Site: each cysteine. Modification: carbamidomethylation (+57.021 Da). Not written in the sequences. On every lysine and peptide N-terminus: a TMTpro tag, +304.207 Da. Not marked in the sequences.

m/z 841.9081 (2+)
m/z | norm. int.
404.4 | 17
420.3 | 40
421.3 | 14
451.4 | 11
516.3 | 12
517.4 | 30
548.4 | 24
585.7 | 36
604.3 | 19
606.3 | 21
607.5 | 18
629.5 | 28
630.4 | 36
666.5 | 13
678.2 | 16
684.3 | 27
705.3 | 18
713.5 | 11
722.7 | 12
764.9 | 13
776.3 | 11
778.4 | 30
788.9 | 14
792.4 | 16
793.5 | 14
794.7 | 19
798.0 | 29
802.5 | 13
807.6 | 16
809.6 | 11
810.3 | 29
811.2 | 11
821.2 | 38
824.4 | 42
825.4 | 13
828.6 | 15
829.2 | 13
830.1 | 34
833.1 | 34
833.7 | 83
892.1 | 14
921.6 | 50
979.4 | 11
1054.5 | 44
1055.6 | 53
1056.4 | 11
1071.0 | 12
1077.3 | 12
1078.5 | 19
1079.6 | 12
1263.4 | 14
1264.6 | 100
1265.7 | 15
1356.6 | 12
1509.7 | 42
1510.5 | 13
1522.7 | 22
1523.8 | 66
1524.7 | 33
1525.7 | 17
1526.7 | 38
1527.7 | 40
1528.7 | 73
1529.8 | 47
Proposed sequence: DGEWWTGSIGDR (0.90)
Mods: only the fixed ones; Elemental formula: C68[13C]7H108N18[15N]2O24; Theoretical neutral mass: 1681.8021 Da; Error: -0.3 ppm; Matched intensity: 16%; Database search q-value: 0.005; Protein: Intersectin-2 (ITSN2, Q9NZM3); Position in protein: 1014-1025; Protein's organism: Homo sapiens; Order not fixed by the main ion series: G2-E3, G7-R12
What each peak is:
604.3  y6
705.3  y7
1077.3  y9
1263.4  y11
420.3  b1
606.3  b3
792.4  b4
833.1  p-18(2+)
833.7  p-17(2+)
421.3  b1 isotope

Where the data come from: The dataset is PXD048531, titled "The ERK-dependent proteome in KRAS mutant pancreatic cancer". The specimen is from Homo sapiens. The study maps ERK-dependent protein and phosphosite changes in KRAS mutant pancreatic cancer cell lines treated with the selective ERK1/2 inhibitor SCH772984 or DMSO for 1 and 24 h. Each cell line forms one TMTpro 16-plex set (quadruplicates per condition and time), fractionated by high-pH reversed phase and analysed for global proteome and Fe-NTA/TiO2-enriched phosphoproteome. Experimental condition: material: cultured cells; health: pancreatic ductal adenocarcinoma (KRAS mutant); extract: total peptides (global proteome); multiplexed conditions: SCH772984 1 uM vs vehicle (DMSO), 1 h and 24 h; fraction: 16. Digestion protease: trypsin. MS/MS on Orbitrap Fusion Lumos, fragmentation by CID. MS2 resolution: low (0.5 m/z tolerance).